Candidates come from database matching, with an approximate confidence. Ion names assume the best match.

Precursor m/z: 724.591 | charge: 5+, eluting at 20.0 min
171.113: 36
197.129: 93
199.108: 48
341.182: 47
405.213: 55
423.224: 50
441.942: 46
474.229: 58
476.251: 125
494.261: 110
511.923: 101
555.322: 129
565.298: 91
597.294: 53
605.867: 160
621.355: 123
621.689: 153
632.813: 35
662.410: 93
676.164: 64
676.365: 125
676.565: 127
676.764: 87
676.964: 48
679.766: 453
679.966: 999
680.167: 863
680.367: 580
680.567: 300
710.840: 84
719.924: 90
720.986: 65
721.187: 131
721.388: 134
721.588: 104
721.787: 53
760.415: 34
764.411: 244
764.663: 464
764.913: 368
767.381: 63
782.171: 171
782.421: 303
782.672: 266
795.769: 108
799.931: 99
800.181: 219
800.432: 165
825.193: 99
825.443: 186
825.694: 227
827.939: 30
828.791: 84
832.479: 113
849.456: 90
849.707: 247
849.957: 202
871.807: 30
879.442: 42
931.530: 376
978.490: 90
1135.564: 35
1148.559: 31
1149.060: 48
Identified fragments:
605.867 → y(11)^2
662.410 → y(12)^2 +L
441.942 → y(12)^3
719.924 → y(13)^2 +D
832.479 → y(15)^2 +PQ
555.322 → y(15)^3
931.530 → y(17)^2 +PT
621.355 → y(17)^3
795.769 → y(22)^3
828.791 → y(23)^3 +V
871.807 → y(24)^3 +E
679.766 → y(32)^5
423.224 → b(4)
494.261 → b(5) +A
565.298 → b(6) +A
1135.564 → b(11)
879.442 → b(17)^2
978.490 → b(19)^2 +PT
1148.559 → b(22)^2 +PQD
405.213 → b(4)-H2O
476.251 → b(5)-H2O
197.129 → a(2)
720.986 → parent-H2O^5
721.187 → parent-NH3^5
341.182 → internal-PDK
621.689 → y(17)^3+i
679.966 → y(32)^5+i
680.167 → y(32)^5+2i
680.367 → y(32)^5+3i
721.388 → parent-NH3^5+i
721.588 → parent-NH3^5+2i
721.787 → parent-NH3^5+3i
1149.060 → b(22)^2+i
Possible sequences:
1. (pyro)-QLPTAAPDKTEVTGDHIPTPQDLPQRKPSLVASK [high, 90%]
Modified residues: cyclisation to pyroglutamate on the N-terminus
Theoretical neutral mass: 3617.9053 Da
Protein match: cAMP-regulated phosphoprotein 19 (ARPP19, P56211)
Protein positions: 76-109
Taxon: Homo sapiens
Measured neutral mass: 3617.919 Da
Order not shown by the fragments: Q1-L2, P3-T4, P7-T10, T13-I17, P18-T19, P20-Q21, P24-K34

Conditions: Derived from Homo sapiens. Recorded for this sample: clinical group: histologically normal; time: fetal; material: ovary; extract: basic reversed-phase peptide fractionation; method: basic reversed-phase fractionation, LTQ Orbitrap Velos; fraction: 09. Protein digestion was performed with trypsin. Peptide fragmentation: HCD.